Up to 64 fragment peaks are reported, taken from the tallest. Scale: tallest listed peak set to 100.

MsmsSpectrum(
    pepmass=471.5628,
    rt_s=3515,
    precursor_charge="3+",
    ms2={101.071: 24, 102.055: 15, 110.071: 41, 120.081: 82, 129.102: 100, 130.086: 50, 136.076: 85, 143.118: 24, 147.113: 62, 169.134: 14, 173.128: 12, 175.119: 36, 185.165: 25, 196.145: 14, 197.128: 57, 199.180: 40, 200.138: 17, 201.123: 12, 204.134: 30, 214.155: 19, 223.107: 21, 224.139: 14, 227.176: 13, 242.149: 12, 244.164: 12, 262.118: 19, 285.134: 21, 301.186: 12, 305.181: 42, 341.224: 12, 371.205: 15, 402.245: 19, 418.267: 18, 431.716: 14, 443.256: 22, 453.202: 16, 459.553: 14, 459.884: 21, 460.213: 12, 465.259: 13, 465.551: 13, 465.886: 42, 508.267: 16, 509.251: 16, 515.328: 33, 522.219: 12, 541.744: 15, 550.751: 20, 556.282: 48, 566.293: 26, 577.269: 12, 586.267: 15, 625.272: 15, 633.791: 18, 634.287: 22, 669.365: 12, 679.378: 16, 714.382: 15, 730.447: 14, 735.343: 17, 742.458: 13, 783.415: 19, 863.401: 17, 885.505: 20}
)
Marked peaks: no ion series assigned
Candidate: unassigned

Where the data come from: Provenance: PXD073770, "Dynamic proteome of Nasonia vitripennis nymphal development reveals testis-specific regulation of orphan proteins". Origin (species): Nasonia vitripennis. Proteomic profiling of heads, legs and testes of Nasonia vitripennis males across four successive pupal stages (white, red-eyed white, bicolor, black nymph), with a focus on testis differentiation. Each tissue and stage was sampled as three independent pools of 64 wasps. Protease: trypsin. Run on Q Exactive HF.